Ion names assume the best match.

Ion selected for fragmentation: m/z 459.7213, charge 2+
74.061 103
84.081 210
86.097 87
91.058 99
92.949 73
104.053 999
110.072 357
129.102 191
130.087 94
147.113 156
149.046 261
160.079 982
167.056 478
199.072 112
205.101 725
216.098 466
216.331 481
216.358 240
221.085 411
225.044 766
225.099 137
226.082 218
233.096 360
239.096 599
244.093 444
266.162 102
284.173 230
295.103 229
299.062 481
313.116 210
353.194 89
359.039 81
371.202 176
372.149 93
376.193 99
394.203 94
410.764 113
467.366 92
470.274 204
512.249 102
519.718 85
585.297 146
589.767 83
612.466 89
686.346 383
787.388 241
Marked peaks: {"T immonium": 74.061, "K-NH3 immonium": 84.081, "M immonium": 104.053, "H immonium": 110.072, "y1-H2O": 129.102, "y1-NH3": 130.087, "y1": 147.113, "a2": 205.101, "b2": 233.096, "y2-H2O": 266.162, "y2": 284.173, "y3-H2O": 353.194, "y3": 371.202, "y7^2": 394.203, "y4": 470.274, "y5": 585.297, "y6": 686.346, "y7": 787.388}
Likeliest peptide: MTTDVSHK, almost certain, 99%
Modified residues: none
Elemental formula: C37H63N11O14S
Backbone bonds with an ion: 7 of 7
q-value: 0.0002
Order not shown by the fragments: none

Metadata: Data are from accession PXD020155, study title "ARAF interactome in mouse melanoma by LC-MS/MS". Material from Mus musculus was analysed. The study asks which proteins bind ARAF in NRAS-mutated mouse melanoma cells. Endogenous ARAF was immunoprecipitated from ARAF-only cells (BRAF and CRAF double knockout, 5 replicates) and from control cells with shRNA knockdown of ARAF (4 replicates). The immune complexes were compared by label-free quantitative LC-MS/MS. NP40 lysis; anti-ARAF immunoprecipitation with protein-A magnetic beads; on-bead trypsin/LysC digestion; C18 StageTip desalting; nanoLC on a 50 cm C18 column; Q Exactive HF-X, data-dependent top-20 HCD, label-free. Conditions of this sample: strain: NRAS-mutated mouse melanoma cells; material: cultured melanoma cells; medium: HAM F-12 with 10% fetal bovine serum; extract: anti-ARAF immunoprecipitation, on-bead tryptic digest. The proteins were cleaved with trypsin. Mass spectrometer Q Exactive HF-X, fragmentation HCD.